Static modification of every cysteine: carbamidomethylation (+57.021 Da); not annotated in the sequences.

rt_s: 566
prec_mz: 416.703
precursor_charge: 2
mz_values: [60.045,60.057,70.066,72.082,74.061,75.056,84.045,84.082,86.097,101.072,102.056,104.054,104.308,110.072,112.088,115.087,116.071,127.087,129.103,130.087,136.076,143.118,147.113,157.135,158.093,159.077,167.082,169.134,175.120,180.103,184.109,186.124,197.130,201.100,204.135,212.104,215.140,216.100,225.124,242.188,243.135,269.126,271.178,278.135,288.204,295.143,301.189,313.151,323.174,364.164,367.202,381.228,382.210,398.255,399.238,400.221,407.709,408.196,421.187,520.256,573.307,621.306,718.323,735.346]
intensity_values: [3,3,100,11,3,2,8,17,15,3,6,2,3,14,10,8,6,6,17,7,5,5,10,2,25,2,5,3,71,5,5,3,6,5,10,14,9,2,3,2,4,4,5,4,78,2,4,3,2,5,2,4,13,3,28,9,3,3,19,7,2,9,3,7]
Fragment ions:
m/z 70.066: imm. P
m/z 421.187: y4
m/z 129.103: y1-H2O
m/z 84.082: imm. K-NH3
m/z 212.104: b2
m/z 72.082: imm. V
m/z 147.113: y1
m/z 204.135: y2
m/z 621.306: y6
m/z 520.256: y5
m/z 130.087: y1-NH3
m/z 735.346: y7
m/z 184.109: a2
m/z 364.164: y3
m/z 313.151: b3
m/z 408.196: p-NH3²⁺
m/z 186.124: y2-H2O
m/z 718.323: y7-NH3
m/z 74.061: imm. T
m/z 295.143: b3-H2O
Suggested sequence: PNTVGCGK
Confidence: very high
Formula: C33H57N11O12S | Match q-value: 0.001 | Protein: La-related protein 4B (LARP4B, Q92615) | Organism: Homo sapiens | Neutral mass: 831.391 Da

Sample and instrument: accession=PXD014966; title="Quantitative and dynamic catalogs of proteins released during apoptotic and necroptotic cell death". Taxon: Homo sapiens. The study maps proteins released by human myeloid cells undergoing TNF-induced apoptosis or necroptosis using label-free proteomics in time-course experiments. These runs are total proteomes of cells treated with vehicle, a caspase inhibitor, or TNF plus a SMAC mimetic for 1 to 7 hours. Conditions of this sample: time: 7 h; method: label-free. The digesting enzyme was trypsin. The data were collected using HCD fragmentation.